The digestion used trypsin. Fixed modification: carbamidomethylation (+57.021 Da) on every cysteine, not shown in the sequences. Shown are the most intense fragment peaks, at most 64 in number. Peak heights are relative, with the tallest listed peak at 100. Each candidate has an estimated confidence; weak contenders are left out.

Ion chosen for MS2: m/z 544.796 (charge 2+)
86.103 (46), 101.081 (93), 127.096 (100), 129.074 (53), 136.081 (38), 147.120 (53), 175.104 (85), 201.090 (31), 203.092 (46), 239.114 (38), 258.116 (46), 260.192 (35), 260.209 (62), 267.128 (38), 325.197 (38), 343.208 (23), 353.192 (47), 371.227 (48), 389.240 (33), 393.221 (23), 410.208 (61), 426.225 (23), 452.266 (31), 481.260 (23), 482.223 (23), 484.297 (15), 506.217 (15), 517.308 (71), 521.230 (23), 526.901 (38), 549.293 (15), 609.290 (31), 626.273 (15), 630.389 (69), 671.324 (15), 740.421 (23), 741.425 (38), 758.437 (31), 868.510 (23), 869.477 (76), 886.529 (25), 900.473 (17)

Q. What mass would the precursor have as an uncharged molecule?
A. The neutral mass is 1087.577 Da, from (m/z − 1.00728) × 2.

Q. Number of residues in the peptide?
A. A total of 10 residues.

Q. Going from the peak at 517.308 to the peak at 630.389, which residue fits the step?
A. Gap: 113.081 | Match: leucine or isoleucine (L/I) | Residue mass: 113.084

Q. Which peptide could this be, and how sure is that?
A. AMQQLGAEIK (near certain)

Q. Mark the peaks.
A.
| m/z | ion |
|---|---|
| 147.12 | y1+ |
| 203.09 | b2+ |
| 258.12 | internal GAE |
| 260.19 | y2+ |
| 371.23 | y3-H2O+ |
| 389.24 | y3+ |
| 517.31 | y5+ |
| 630.39 | y6+ |
| 740.42 | y7-H2O+ |
| 741.43 | y7-NH3+ |
| 758.44 | y7+ |
| 868.51 | y8-H2O+ |
| 869.48 | y8-NH3+ |
| 886.53 | y8+ |

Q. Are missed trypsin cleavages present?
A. No site was missed.

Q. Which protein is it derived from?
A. UDP-N-acetylglucosamine 1-carboxyvinyltransferase (murA, Q9ZLI6, Helicobacter pylori), residues 130 to 139.

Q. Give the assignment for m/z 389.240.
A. The peak at m/z 389.240 comes from y3+, that is, the last 3 residues (EIK), charge 1+.

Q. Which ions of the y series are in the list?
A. y1, y2, y3, y5, y6, y7 and y8.